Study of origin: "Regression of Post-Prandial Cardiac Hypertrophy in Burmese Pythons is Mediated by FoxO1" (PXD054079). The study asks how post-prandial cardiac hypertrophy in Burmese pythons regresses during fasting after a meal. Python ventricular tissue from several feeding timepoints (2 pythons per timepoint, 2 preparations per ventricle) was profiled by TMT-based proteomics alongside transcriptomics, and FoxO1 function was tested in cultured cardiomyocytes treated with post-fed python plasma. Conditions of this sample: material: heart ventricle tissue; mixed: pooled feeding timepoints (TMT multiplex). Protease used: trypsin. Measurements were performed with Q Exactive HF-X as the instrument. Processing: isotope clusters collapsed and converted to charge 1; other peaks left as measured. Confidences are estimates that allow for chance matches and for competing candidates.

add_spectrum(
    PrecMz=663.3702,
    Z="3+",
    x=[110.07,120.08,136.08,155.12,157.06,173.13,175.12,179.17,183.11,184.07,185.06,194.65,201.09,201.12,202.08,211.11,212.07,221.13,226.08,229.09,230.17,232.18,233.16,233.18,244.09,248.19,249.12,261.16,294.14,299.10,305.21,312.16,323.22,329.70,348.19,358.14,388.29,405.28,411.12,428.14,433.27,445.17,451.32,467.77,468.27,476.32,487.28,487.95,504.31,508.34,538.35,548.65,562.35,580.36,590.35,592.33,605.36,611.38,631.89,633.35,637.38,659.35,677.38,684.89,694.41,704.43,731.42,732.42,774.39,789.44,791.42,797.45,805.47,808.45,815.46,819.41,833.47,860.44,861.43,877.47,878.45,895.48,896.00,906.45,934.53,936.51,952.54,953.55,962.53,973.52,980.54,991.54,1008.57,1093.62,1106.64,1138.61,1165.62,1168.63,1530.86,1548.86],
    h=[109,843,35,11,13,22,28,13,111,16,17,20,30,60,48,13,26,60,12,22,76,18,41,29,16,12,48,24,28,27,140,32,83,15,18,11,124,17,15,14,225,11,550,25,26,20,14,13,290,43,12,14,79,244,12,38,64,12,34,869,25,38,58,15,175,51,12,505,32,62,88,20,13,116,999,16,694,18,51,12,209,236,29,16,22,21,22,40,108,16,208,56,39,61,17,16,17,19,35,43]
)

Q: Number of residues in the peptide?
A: Residue count: 12.

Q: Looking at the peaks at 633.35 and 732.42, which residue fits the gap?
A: The gap equals 99.07 and corresponds to valine (V), which has a residue mass of 99.07.

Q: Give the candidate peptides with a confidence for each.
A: (tmtpro)-QAEVTFLSNNEK(tmtpro)
Reliability: confident

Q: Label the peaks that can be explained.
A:
m/z 451.32: y1
m/z 580.36: y2
m/z 694.41: y3
m/z 808.45: y4
m/z 895.48: y5
m/z 1008.57: y6
m/z 433.27: b1
m/z 504.31: b2
m/z 633.35: b3
m/z 732.42: b4
m/z 833.47: b5
m/z 980.54: b6
m/z 1093.62: b7
m/z 562.35: y2-H2O
m/z 677.38: y3-NH3
m/z 791.42: y4-NH3
m/z 877.47: y5-H2O
m/z 878.45: y5-NH3
m/z 991.54: y6-NH3
m/z 1138.61: y7-NH3
m/z 487.28: b2-NH3
m/z 815.46: b5-H2O
m/z 962.53: b6-H2O
m/z 405.28: a1
m/z 476.32: a2
m/z 605.36: a3
m/z 704.43: a4
m/z 805.47: a5
m/z 952.54: a6
m/z 173.13: int VT-CO
m/z 183.11: int VT-H2O
m/z 184.07: int SN-H2O
m/z 201.09: int AE
m/z 201.12: int VT
m/z 202.08: int SN
m/z 221.13: int TF-CO
m/z 226.08: int NE-H2O
m/z 229.09: int NN
m/z 233.16: int FL-CO
m/z 244.09: int NE
m/z 249.12: int TF
m/z 261.16: int FL
m/z 348.19: int VTF
m/z 358.14: int NNE
m/z 445.17: int SNNE
m/z 120.08: immonium F
m/z 305.21: intact tag

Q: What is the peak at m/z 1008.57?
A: The ion observed at m/z 1008.57 is y6. It represents the last 6 residues (LSNNEK), charge 1+.